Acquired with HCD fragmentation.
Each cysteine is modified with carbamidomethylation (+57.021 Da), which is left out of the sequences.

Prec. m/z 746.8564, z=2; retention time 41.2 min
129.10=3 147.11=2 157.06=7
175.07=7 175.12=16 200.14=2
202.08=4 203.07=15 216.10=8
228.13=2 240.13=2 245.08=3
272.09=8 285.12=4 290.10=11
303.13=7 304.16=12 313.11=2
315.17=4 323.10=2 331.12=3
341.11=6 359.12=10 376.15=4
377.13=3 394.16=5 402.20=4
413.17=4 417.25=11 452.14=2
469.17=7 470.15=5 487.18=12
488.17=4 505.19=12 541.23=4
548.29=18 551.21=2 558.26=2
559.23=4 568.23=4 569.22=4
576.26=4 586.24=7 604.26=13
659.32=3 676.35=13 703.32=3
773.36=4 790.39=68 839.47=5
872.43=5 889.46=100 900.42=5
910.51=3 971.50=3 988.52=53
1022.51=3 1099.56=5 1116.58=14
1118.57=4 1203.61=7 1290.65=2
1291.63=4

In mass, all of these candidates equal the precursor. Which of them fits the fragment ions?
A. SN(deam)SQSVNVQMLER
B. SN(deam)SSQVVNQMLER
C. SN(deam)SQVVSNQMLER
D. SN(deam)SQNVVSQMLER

Which one? B, SN(deam)SSQVVNQMLER. Matched fragment ions of the b and y series: 13 for A, 17 for B, 11 for C and 9 for D.

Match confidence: very high, 99%
Peaks accounted for:
m/z 175.12: y1 +R
m/z 304.16: y2 +E
m/z 417.25: y3 +L
m/z 548.29: y4 +M
m/z 676.35: y5 +Q
m/z 790.39: y6 +N
m/z 889.46: y7 +V
m/z 988.52: y8 +V
m/z 1116.58: y9 +Q
m/z 1203.61: y10 +S
m/z 1290.65: y11 +S
m/z 203.07: b2 +SN(deam)
m/z 290.10: b3 +S
m/z 377.13: b4 +S
m/z 505.19: b5 +Q
m/z 604.26: b6 +V
m/z 703.32: b7 +V
m/z 659.32: y5-NH3
m/z 773.36: y6-NH3
m/z 872.43: y7-NH3
m/z 971.50: y8-NH3
m/z 1099.56: y9-NH3
m/z 272.09: b3-H2O
m/z 359.12: b4-H2O
m/z 487.18: b5-H2O
m/z 586.24: b6-H2O
m/z 175.07: a2
m/z 576.26: a6
m/z 200.14: internal QV-CO
m/z 216.10: internal SQ
m/z 228.13: internal QV
m/z 285.12: internal SSQ-H2O
m/z 303.13: internal SSQ
m/z 315.17: internal SQV
m/z 402.20: internal SSQV